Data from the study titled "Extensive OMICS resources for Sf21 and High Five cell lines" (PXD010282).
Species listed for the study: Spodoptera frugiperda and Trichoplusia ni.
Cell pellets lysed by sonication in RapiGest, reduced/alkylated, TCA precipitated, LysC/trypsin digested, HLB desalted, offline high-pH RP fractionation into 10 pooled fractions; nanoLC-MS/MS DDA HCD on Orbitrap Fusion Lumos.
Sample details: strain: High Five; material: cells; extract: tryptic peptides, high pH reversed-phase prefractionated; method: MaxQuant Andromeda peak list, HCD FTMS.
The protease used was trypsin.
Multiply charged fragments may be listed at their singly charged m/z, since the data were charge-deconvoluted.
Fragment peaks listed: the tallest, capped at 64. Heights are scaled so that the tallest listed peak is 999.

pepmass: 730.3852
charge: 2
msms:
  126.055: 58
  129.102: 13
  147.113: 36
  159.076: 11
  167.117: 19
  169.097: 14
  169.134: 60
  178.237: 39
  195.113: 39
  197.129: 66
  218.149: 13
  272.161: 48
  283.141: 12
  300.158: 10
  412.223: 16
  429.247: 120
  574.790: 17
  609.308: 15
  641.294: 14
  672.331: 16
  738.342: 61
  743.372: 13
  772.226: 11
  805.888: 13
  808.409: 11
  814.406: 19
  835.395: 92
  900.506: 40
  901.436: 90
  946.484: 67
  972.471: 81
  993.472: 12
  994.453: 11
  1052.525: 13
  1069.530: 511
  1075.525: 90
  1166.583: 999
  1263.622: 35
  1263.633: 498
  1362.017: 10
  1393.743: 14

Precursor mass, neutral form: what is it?
Computed: 1458.756 Da. Method: (m/z − 1.00728) × 2.

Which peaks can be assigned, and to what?
y1-18 129.102, y1 147.113, AS internal 159.076, PP-28 internal 167.117, PA internal 169.097, a2 169.134, PP internal 195.113, b2 197.129, y2 218.149, PNA internal 283.141, y4-17 412.223, y4 429.247, y12-18^2 574.790, y6 672.331, y7 743.372, y8 814.406, y9 901.436, y10 972.471, y11 1069.530, y12 1166.583, y13 1263.633

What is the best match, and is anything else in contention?
PVPPPASAANEPNAK [90%]

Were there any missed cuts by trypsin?
No.

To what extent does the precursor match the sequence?
The calculated m/z comes out at 730.3806, for an error of +6.3 ppm.

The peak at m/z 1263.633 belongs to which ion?
m/z 1263.633 is y13: the last 13 residues (PPPASAANEPNAK), charge 1+.